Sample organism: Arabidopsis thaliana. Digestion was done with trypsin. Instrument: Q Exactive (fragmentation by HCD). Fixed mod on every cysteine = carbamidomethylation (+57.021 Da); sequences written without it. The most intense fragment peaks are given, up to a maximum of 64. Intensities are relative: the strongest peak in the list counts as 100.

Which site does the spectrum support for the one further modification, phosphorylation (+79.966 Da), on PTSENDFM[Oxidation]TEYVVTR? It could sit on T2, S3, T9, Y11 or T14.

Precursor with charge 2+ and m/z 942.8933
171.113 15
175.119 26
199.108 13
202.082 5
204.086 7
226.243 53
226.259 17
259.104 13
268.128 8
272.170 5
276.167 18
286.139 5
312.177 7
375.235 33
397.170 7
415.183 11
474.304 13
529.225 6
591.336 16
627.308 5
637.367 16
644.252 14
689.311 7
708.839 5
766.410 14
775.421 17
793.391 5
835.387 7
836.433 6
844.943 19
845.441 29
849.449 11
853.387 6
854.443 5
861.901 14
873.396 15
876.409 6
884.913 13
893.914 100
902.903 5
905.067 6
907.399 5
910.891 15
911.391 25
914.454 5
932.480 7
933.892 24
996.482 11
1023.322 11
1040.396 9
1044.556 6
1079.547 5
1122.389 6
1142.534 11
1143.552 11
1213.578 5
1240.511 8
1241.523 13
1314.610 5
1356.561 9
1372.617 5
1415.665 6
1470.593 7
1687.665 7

The site of modification is T9; the peptide is PTSENDFM[Oxidation]T[Phospho]EYVVTR. T9 accounts for y5+ at 637.367 and y6+ at 766.410, which Y11 cannot do. The signal assigned to y2+ at 276.167, y3+ at 375.235 and y5+ at 637.367 is compatible with T9 and not with T14. A modification at T9 accounts for b4+ at 415.183, b6+ at 644.252 and y9+ at 1241.523, whereas one at S3 does not.

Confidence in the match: 0.99
Peaks accounted for: a2+ at 171.11 | y1+ at 175.12 | b2+ at 199.11 | b3-H2O+ at 268.13 | y2+ at 276.17 | b3+ at 286.14 | y3+ at 375.24 | b4-H2O+ at 397.17 | b4+ at 415.18 | y4+ at 474.30 | b5+ at 529.23 | y5+ at 637.37 | b6+ at 644.25 | y6+ at 766.41 | y7-H3PO4+ at 849.45 | parent-CH4SO++ at 910.89 | parent-CH4SO++ isotope at 911.39 | parent-H2O++ at 933.89 | y8-H3PO4+ at 996.48 | y9-H3PO4+ at 1143.55 | y9+ at 1241.52 | y10+ at 1356.56 | y11-H3PO4+ at 1372.62 | y11+ at 1470.59